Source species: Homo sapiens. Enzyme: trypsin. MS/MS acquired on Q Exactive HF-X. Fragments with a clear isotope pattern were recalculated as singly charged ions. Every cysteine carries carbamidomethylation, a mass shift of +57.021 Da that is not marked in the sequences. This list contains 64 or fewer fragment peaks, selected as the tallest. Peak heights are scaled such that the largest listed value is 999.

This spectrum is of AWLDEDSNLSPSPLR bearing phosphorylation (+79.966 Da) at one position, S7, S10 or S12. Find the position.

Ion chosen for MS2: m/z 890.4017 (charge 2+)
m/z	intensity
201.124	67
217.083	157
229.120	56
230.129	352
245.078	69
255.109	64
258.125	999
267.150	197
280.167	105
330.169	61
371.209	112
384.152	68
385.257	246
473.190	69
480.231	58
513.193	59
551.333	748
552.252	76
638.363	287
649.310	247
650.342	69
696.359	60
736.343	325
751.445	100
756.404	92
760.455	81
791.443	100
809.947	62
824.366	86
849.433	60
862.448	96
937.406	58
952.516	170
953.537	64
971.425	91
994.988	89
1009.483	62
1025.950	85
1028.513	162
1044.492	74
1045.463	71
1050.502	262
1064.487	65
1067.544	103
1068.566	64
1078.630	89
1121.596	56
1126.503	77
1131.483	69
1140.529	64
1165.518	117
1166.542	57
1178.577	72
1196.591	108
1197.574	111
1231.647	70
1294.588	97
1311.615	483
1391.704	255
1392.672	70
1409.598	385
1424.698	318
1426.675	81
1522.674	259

S12 is the site: AWLDEDSNLSPS[Phospho]PLR. It is S12, and not S10, that fits y4 at 552.252, y5 at 649.310 and b10 at 1131.483. S12, not S7, is consistent with y4 at 552.252, y5 at 649.310 and y6 at 736.343.

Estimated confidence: near certain, 99%
Annotation: {"int LS": 201.12, "int DE-CO": 217.08, "int LD": 229.12, "a2": 230.13, "int DE": 245.08, "b2": 258.13, "b3": 371.21, "y3": 385.26, "int LDED": 473.19, "y5-H3PO4": 551.33, "y4": 552.25, "y6-H3PO4": 638.36, "y5": 649.31, "y6": 736.34, "y7-H3PO4": 751.45, "y7": 849.43, "y9-H3PO4": 952.52, "y9": 1050.50, "y10-H3PO4": 1067.54, "b10": 1131.48, "y10": 1165.52, "y11-H3PO4": 1196.59, "y11": 1294.59, "y12-H3PO4": 1311.62, "y12": 1409.60, "y13-H3PO4": 1424.70, "y13": 1522.67}